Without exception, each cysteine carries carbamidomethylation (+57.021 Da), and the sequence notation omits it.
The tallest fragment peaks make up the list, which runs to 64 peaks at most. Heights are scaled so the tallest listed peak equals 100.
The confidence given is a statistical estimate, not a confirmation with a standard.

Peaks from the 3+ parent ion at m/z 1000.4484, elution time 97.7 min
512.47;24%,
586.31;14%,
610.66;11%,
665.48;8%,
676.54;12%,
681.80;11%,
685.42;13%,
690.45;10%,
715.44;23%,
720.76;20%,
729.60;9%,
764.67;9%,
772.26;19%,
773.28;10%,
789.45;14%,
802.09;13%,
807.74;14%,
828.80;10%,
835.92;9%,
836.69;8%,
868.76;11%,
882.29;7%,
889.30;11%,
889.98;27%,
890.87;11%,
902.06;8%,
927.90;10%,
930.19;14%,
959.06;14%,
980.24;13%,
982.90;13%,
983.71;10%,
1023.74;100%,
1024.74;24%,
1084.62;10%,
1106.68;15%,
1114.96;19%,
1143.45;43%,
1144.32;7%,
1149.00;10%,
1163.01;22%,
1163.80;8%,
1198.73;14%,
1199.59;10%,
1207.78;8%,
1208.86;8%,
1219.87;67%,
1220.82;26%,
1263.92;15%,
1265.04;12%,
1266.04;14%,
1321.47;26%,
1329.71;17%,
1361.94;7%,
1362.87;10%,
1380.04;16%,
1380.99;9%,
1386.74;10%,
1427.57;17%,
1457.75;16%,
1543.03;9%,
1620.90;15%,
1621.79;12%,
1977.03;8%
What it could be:
1. AFDHDEGPNTGGMGAYCPVPHISDDVLK: confident
Mods: only the fixed ones | Molecular formula: C129H191N35O44S2 | Matched intensity: 70% | Protein: Phosphoribosylamine--glycine ligase (purD, P65895) | Location: 214-241 | Organism: Staphylococcus aureus | Observed mass: 2998.323 Da | Stretches of unproven order: A1-D5, P8-T10, P18-V19, P20-H21, S23-D24, V26-L27
Explained peaks:
512.47;24% <y9 2+>,
586.31;14% <b5>,
610.66;11% <y11 2+>,
665.48;8% <b13 2+>,
676.54;12% <y6>,
681.80;11% <n/a>,
685.42;13% <n/a>,
690.45;10% <n/a>,
715.44;23% <b6>,
720.76;20% <n/a>,
729.60;9% <b15 2+>,
764.67;9% <n/a>,
772.26;19% <y13 2+ or b7>,
773.28;10% <n/a>,
789.45;14% <y7>,
802.09;13% <b16-H2O 2+>,
807.74;14% <y14 2+>,
828.80;10% <n/a>,
835.92;9% <y15 2+>,
836.69;8% <n/a>,
868.76;11% <n/a>,
882.29;7% <b17-H2O 2+>,
889.30;11% <n/a>,
889.98;27% <n/a>,
890.87;11% <n/a>,
902.06;8% <n/a>,
927.90;10% <n/a>,
930.19;14% <y17 2+>,
959.06;14% <n/a>,
980.24;13% <b19-H2O 2+>,
982.90;13% <n/a>,
983.71;10% <n/a>,
1023.74;100% <y9>,
1024.74;24% <y9 M+1>,
1084.62;10% <b10>,
1106.68;15% <n/a>,
1114.96;19% <y21 2+>,
1143.45;43% <y22 2+>,
1144.32;7% <n/a>,
1149.00;10% <n/a>,
1163.01;22% <n/a>,
1163.80;8% <n/a>,
1198.73;14% <b12>,
1199.59;10% <b12 M+1>,
1207.78;8% <y23 2+>,
1208.86;8% <n/a>,
1219.87;67% <y11>,
1220.82;26% <y11 M+1>,
1263.92;15% <b24 2+>,
1265.04;12% <n/a>,
1266.04;14% <n/a>,
1321.47;26% <b25 2+>,
1329.71;17% <b13>,
1361.94;7% <n/a>,
1362.87;10% <y12-NH3>,
1380.04;16% <y12>,
1380.99;9% <y12 M+1>,
1386.74;10% <b14>,
1427.57;17% <b27 2+>,
1457.75;16% <b15>,
1543.03;9% <y13>,
1620.90;15% <b16>,
1621.79;12% <b16 M+1>,
1977.03;8% <b19>

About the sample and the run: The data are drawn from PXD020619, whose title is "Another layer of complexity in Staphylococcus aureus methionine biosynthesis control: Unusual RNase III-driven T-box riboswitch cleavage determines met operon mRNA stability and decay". Sample species: Staphylococcus aureus subsp. aureus str. Newman. Digestion was done with trypsin. MS/MS fragmentation: CID. Expect fragment mass errors of up to 0.5 m/z.